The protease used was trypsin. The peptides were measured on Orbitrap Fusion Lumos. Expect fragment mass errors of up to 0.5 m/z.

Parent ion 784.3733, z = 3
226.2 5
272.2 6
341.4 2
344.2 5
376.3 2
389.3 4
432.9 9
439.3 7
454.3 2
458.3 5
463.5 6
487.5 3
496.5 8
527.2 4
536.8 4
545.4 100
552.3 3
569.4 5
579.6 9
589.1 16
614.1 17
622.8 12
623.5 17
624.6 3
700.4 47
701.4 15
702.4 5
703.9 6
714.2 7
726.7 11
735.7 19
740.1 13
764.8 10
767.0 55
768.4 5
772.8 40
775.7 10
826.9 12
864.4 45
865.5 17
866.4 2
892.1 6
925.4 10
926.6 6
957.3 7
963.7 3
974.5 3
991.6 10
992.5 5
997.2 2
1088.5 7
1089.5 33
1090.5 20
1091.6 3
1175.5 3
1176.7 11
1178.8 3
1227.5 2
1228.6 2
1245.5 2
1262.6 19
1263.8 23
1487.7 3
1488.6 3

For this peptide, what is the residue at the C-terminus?
Residue: arginine (R).

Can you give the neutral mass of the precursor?
Taking the proton mass 1.00728 off the m/z and then multiplying by 3 gives 2350.098 Da.

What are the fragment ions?
y10++	545.4
y7	767.0
b4	700.4
y8	864.4
y10	1089.5
y12	1263.8
y10 M+1	1090.5
b9	1262.6
b11-H2O++	735.7
y8 M+1	865.5
y11++	589.1
b4 M+1	701.4
b9-H2O++	622.8
y11	1176.7
b17-H3PO4++ or y10-H3PO4	991.6
b6	925.4
y8++	432.9
y10-H3PO4++	496.5
b16++	957.3
y3	439.3
b7	1088.5
y2	272.2
b6 M+1	926.6
b1	344.2
b3	569.4
b8	1175.5
b11 M+1	1488.6
b11	1487.7
y4	552.3
y9-H2O	974.5
y4-H3PO4	454.3
y3-H3PO4	341.4

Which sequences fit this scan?
[TMT6plex]-NPQMPQYSSPQPGSALS[Phospho]PR [0.99]